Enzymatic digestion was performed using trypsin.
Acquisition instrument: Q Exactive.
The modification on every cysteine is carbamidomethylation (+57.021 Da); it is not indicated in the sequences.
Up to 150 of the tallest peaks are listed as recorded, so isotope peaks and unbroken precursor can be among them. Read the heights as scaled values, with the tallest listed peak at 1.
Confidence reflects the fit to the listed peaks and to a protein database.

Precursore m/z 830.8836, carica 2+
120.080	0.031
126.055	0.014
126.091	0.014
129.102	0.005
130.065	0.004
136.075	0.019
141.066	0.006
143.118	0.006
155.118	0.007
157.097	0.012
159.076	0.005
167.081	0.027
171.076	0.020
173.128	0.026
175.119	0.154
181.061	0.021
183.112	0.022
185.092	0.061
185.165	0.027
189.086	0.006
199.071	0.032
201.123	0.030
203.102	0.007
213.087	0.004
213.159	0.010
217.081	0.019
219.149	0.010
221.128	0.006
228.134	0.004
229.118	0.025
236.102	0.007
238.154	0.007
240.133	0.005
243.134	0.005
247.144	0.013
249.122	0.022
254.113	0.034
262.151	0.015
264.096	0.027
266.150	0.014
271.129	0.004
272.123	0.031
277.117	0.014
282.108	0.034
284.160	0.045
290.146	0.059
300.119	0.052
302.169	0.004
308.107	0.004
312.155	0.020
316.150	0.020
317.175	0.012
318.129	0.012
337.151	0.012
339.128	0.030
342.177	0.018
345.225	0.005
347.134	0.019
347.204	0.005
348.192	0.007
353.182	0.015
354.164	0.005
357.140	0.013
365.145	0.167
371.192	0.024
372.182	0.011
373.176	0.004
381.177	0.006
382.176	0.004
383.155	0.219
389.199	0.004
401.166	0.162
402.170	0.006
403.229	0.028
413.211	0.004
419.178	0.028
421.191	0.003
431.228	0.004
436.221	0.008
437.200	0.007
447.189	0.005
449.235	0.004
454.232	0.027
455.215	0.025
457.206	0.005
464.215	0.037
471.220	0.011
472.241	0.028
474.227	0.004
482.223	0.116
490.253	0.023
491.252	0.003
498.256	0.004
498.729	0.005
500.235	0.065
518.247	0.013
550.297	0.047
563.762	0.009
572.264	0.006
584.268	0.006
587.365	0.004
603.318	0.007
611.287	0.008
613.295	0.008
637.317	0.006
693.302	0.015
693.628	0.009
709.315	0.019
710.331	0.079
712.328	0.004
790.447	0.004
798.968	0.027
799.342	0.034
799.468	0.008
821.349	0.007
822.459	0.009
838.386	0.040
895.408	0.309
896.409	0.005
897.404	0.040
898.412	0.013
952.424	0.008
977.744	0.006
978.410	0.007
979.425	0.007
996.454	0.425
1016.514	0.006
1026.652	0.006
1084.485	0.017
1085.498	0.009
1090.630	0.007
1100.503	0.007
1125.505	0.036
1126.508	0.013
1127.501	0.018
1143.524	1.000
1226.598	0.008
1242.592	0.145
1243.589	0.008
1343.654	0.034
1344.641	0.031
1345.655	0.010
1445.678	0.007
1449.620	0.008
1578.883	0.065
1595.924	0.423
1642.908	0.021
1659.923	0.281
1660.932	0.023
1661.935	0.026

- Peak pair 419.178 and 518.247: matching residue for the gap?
  The step is 99.069; valine (V) has residue mass 99.068 and matches it.

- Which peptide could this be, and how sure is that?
  * ESTTVFTGQCFIDR (prob. 99%)

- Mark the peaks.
  175.119 y1, 290.146 y2, 403.229 y3, 550.297 y4, 710.331 y5, 838.386 y6, 895.408 y7, 996.454 y8, 498.729 y8^2+, 1143.524 y9, 572.264 y9^2+, 1242.592 y10, 217.081 b2, 318.129 b3, 419.178 b4, 518.247 b5, 693.302 y5-17, 979.425 y8-17, 1125.505 y9-18, 199.071 b2-18, 300.119 b3-18, 401.166 b4-18, 500.235 b5-18, 189.086 a2, 490.253 a5, 141.066 internal TG-18, 159.076 internal TG, 173.128 internal TV-28, 183.112 internal TV-18, 185.092 internal TT-18, 201.123 internal TV, 203.102 internal TT, 219.149 internal VF-28, 221.128 internal FT-28, 229.118 internal ID, 247.144 internal VF, 249.122 internal FT, 284.160 internal TTV-18, 302.169 internal TTV, 308.107 internal CF, 348.192 internal TVF, 421.191 internal CFI, 120.080 imm F, 402.170 b4-18 isotope, 491.252 a5 isotope, 896.409 y7 isotope, 1126.508 y9-18 isotope, 1243.589 y10 isotope